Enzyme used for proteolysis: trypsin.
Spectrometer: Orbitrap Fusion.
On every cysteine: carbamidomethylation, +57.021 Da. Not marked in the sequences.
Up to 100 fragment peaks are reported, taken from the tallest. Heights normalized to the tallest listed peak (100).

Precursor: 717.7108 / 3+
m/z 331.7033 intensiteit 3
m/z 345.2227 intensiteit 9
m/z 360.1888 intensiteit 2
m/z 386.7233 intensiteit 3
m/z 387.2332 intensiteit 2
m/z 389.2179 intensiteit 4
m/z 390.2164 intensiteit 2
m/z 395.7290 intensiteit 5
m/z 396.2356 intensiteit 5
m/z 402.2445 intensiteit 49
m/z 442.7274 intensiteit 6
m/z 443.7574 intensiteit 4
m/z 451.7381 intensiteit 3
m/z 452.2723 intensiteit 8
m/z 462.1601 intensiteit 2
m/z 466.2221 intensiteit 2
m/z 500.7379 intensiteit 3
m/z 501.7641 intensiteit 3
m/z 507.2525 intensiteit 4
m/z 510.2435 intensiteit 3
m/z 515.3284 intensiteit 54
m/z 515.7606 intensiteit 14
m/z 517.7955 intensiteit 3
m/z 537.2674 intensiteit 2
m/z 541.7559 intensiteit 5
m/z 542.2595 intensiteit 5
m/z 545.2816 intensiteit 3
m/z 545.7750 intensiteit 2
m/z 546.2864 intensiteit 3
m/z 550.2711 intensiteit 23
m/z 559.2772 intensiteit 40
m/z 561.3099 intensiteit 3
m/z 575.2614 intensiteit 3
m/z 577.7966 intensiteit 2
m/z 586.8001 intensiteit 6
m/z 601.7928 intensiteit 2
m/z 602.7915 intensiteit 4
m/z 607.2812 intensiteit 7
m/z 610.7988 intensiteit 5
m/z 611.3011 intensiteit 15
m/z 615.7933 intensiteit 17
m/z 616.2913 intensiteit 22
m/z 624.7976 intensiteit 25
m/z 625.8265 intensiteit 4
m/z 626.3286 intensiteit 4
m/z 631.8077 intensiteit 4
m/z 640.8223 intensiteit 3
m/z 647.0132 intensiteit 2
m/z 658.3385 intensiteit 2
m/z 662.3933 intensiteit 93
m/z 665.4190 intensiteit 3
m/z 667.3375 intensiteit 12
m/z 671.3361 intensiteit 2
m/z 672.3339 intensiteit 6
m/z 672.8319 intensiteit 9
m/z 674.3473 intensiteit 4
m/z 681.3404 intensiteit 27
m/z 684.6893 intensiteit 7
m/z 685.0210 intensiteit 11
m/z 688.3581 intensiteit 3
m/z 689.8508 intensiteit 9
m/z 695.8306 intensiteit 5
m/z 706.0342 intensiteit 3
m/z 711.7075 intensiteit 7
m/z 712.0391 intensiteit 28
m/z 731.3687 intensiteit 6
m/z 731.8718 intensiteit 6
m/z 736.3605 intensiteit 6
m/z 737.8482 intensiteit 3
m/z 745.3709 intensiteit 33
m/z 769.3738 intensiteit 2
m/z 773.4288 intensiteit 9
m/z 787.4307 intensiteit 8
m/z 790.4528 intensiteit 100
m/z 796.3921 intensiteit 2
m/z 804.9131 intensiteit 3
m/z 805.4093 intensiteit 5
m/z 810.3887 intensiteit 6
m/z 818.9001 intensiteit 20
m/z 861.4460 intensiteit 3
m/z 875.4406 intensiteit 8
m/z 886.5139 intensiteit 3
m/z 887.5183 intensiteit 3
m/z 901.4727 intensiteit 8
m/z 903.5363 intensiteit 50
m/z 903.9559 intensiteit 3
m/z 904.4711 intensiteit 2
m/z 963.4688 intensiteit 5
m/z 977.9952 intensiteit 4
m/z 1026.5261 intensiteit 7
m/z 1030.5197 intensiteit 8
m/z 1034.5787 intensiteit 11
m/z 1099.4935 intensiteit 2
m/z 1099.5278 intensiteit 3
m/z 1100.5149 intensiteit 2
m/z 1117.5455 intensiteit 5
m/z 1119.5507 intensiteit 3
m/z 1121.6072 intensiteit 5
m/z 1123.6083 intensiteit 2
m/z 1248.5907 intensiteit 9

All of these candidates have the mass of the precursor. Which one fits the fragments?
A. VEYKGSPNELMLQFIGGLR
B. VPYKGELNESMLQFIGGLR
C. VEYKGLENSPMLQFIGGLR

Answer: B

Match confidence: confident
Marked peaks:
  790.4528 y7
  662.3933 y6
  515.3284 y5
  903.5363 y8
  402.2445 y4
  559.2772 b10++
  745.3709 b13++
  712.0391 parent-NH3+++
  681.3404 b12++
  624.7976 b11++
  550.2711 b10-H2O++
  616.2913 b11-NH3++
  818.9001 b14++
  615.7933 b11-H2O++
  515.7606 b9++
  1034.5787 y9
  685.0210 y18+++ 13C
  773.4288 y7-NH3
  345.2227 y3
  1248.5907 b11
  672.8319 b12-NH3++
  787.4307 b7
  901.4727 b8
  875.4406 b15++
  1030.5197 b9
  452.2723 y8++
  684.6893 y18+++
  711.7075 parent-H2O+++
  1026.5261 y18++
  736.3605 b13-H2O++
  810.3887 b14-NH3++
  672.3339 b12-H2O++
  442.7274 b8-NH3++
  1117.5455 b10
  395.7290 y7++
  1121.6072 y10
  389.2179 int(PYK)
  674.3473 b6
  626.3286 y11++ 13C
  443.7574 y8-NH3++
  625.8265 y11++
  507.2525 b9-NH3++
  977.9952 y17++
  903.9559 b16++
  561.3099 y10++
  887.5183 y8-NH3 13C
  886.5139 y8-NH3
  331.7033 y6++
  517.7955 y9++
  688.3581 int(PYKGEL)
  1099.5278 b10-H2O
  462.1601 int(NESM)
  360.1888 b3
  1100.5149 b10-NH3